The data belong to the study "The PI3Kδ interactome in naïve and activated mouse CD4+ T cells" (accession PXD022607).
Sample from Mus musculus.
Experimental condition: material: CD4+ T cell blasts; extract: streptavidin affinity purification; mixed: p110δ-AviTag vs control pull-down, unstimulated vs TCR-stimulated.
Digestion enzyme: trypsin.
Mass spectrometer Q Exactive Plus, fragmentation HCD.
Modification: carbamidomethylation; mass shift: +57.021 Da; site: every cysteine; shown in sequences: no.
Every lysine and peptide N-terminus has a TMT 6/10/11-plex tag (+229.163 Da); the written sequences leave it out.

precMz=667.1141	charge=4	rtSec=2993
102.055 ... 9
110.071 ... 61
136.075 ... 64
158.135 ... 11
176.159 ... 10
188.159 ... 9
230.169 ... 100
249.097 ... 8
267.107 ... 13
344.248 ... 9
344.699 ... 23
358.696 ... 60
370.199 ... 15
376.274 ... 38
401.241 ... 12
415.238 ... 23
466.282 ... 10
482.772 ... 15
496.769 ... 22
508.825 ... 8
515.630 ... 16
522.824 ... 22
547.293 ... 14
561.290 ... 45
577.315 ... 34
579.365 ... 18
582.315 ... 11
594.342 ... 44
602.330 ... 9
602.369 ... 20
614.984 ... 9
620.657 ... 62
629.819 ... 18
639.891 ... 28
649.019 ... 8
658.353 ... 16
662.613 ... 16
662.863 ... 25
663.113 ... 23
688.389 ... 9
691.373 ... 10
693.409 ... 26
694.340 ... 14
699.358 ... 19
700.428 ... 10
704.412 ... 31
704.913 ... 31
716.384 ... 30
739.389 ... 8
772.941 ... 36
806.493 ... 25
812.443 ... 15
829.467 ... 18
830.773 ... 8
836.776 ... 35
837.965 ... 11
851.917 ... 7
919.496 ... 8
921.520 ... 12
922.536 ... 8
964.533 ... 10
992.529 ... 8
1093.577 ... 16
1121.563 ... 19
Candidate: RGSGELYEHEKDLVW[Dioxidation]K (fairly high, 90%)
PTMs: dioxidation on W15
Molecular formula: C111[13C]12H192N27[15N]3O35
Precursor mass error: -7.8 ppm
Cleavages seen: 11 of 15
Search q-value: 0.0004
Neutral mass: 2664.427 Da
Order not shown by the fragments: R1-E5
Ions assigned: immonium E 102.06; immonium H 110.07; immonium Y 136.08; tag ion 230.17; internal-EH-H2O 249.10; internal-EH 267.11; b_5 2+ 358.70; y_1 376.27; b_6 2+ 415.24; b_7 2+ 496.77; y_8 3+ 515.63; b_8 2+ 561.29; y_2-NH3 577.32; b_11 3+ 582.32; y_2 594.34; internal-EKD 602.33; b_12 3+ 620.66; b_9 2+ 629.82; y_6 2+ 639.89; b_13 3+ 658.35; precursor-H2O 4+ 662.61; precursor-NH3 4+ 662.86; precursor-NH3 4+ M+1 663.11; a_5 688.39; b_14 3+ 691.37; y_3 693.41; b_10 2+ 694.34; b_5-NH3 699.36; y_7 2+ 704.41; y_7 2+ M+1 704.91; b_5 716.38; internal-HEKD 739.39; y_8 2+ 772.94; y_4 806.49; b_6-NH3 812.44; b_6 829.47; y_5 921.52; a_7 964.53; b_7 992.53; a_8 1093.58; b_8 1121.56